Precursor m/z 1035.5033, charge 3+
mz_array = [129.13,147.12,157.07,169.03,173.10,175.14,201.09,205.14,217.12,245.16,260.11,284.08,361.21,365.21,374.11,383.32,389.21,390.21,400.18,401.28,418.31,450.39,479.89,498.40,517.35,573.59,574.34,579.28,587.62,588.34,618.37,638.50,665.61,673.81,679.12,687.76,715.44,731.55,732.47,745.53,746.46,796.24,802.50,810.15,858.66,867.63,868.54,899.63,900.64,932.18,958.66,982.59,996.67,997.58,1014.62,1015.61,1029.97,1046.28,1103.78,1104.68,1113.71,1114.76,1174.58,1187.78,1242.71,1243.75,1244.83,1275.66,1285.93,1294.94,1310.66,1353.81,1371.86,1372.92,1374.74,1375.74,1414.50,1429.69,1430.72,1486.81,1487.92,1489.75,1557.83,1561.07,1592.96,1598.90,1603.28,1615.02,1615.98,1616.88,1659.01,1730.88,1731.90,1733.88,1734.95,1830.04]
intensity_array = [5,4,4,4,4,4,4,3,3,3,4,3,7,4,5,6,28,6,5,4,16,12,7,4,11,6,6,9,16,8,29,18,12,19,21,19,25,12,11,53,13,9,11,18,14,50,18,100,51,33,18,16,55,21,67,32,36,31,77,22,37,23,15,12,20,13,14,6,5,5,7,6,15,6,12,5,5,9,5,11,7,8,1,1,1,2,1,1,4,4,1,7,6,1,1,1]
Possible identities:
1) TMRPTQKDSETVDEDEEVDPALTVGTIK (prob. 99%)
PTMs: none | Calculated monoisotopic mass: 3103.4867 Da | Share of listed intensity explained: 72% | Bonds covered: 20 of 27 | Taxon: Homo sapiens | Neutral mass: 3103.488 Da | Order taken from the database: T1-R3, P4-Q6, K7-D8, S9-E10, G25-T26
Peak labels:
y1: 147.12
y2: 260.11
y4: 418.31
y5: 517.35
y6: 618.37
y7: 731.55
y8: 802.50
y9: 899.63
y9(2+): 450.39
y10: 1014.62
y11: 1113.71
y12: 1242.71
y13: 1371.86
y14: 1486.81
y15: 1615.98
y16: 1730.88
y17: 1830.04
b3: 389.21
b6: 715.44
b8(2+): 479.89
b10: 1174.58
b11: 1275.66
b11(2+): 638.50
b12: 1374.74
b12(2+): 687.76
b13: 1489.75
b13(2+): 745.53
b14(2+): 810.15
b15: 1733.88
b15(2+): 867.63
b16(2+): 932.18
b17(2+): 996.67
b18(2+): 1046.28
b19(2+): 1103.78
b21(2+): 1187.78
y1-H2O: 129.13
y13-H2O: 1353.81
b15-H2O(2+): 858.66
a2: 205.14
b3+i: 390.21
y9+i: 900.64
y10+i: 1015.61
y11+i: 1114.76
y12+i: 1243.75
b12+i: 1375.74
y14+i: 1487.92
y15+i: 1616.88
y16+i: 1731.90
b15+i: 1734.95

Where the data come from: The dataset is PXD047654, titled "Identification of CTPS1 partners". Organism(s): Homo sapiens. The sample: strain: HEK293T; material: cells; extract: GFP-Trap immunoprecipitate, on-bead tryptic digest. Enzyme: trypsin. The mass spectrometer used was Orbitrap Fusion, with HCD as the fragmentation method. The fragment scans are low resolution (about ±0.5 m/z).